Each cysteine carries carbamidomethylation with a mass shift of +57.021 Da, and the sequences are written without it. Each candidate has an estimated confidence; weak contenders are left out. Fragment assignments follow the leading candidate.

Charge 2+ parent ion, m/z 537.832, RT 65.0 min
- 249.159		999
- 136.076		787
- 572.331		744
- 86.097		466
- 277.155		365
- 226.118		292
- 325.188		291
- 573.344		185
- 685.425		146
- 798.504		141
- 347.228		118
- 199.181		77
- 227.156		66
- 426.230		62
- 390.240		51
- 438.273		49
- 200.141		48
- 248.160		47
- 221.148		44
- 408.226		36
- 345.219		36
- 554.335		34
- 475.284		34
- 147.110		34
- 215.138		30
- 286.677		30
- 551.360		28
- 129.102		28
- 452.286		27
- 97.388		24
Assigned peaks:
147.110 → y1
248.160 → y2
347.228 → y3
475.284 → y4
572.331 → y5
286.677 → y5^2
685.425 → y6
798.504 → y7
277.155 → b2
390.240 → b3
129.102 → y1-H2O
554.335 → y5-H2O
249.159 → a2
226.118 → PQ internal
325.188 → PQV internal
438.273 → LPQV internal
452.286 → ILPQ internal
86.097 → immonium L/I
136.076 → immonium Y
Candidate: YIILPQVTK
Est. probability: 99%
Could also be: -
Modified residues: none
Molecular formula: C52H87N11O13
Calculated monoisotopic mass: 1073.6485 Da
Intensity explained: 88%
Bond coverage: 7 of 8
Protein match: Amino acid ABC transporter, permease protein (SPD_1330, A0A0H2ZNY7)
Location: 131-139
Neutral mass: 1073.649 Da
Order not fixed by the main ion series: Y1-I2

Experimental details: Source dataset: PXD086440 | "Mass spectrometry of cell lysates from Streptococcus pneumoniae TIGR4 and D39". Organisms in this study: Streptococcus pneumoniae TIGR4 and Streptococcus pneumoniae D39. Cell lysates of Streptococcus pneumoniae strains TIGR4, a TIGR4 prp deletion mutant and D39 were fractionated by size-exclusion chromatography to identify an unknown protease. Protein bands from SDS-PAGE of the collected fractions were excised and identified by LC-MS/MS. Protease for the digest: trypsin. MS used: Q Exactive HF.